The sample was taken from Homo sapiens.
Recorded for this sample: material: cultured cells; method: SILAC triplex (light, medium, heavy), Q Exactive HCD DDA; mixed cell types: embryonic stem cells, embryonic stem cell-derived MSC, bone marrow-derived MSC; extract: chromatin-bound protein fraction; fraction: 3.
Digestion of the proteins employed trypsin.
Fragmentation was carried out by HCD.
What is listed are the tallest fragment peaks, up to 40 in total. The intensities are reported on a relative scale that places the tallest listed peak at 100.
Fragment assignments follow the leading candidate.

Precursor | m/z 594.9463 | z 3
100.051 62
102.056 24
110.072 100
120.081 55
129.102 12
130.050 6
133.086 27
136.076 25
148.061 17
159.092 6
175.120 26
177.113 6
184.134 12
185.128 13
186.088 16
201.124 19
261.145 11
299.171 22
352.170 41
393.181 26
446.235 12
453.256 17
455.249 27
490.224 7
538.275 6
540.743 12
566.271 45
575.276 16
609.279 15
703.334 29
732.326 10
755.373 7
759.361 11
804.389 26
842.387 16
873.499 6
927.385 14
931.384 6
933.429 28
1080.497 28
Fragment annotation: 175.120 is y1, 446.235 is y4, 575.276 is y5, 703.334 is y6, 804.389 is y7, 933.429 is y8, 609.279 is y10^2+, 842.387 is y14^2+, 566.271 is b5, 352.170 is b6^2+, 490.224 is b8^2+, 1080.497 is b9, 540.743 is b9^2+, 102.056 is imm(E), 110.072 is imm(H), 120.081 is imm(F), 136.076 is imm(Y)
Assignment: (ac)-GYGFVHFETQEAAER (confidence 90%)
Modifications: acetylation on the N-terminus; Formula: C80H111N21O26; Calculated mass: 1781.8009 Da; Error: +9.1 ppm; Explained intensity: 58%; Bonds covered: 9 of 14; Neutral mass: 1781.817 Da